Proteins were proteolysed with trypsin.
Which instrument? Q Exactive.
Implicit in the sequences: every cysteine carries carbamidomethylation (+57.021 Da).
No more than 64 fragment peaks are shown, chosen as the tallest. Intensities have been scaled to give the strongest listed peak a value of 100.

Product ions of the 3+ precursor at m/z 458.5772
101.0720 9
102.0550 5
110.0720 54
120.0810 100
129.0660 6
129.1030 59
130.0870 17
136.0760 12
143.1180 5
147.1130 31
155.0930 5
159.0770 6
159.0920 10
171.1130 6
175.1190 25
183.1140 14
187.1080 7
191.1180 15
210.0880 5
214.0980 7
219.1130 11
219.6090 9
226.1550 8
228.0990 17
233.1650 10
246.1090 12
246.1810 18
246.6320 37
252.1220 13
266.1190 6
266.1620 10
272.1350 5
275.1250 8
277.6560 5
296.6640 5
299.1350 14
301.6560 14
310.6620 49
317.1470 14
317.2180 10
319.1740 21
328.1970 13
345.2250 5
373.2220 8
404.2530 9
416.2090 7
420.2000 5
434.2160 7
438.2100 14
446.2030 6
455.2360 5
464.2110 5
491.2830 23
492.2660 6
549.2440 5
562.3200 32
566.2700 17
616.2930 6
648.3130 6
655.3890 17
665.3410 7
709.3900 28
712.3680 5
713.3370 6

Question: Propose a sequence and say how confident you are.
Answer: HKGDQVFASSAVK
Conf.: confident, 99%

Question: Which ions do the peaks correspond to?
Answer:
101.07  immonium Q
110.07  immonium H
120.08  immonium F
129.10  y1-H2O
130.09  y1-NH3
143.12  internal AV-CO
147.11  y1
159.08  internal AS
171.11  internal AV
191.12  internal FA-CO
219.11  internal FA
219.61  b4 2+
228.10  internal ASS-H2O
246.11  internal ASS
246.18  y2
266.16  b2
275.13  b5-NH3 2+
317.15  internal ASSA
317.22  y3
404.25  y4
420.20  b4-H2O
438.21  b4
491.28  y5
549.24  b5-NH3
562.32  y6
566.27  b5
648.31  b6-NH3
665.34  b6
709.39  y7

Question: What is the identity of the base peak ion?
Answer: What appears at m/z 120.0810 is immonium F, namely the immonium ion of phenylalanine.

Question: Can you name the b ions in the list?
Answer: b2, b4, b5 and b6.

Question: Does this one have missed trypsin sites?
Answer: 1 (after K2).

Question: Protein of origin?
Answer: Plasma membrane ATPase (pma-1, P07038), residues 240 to 252.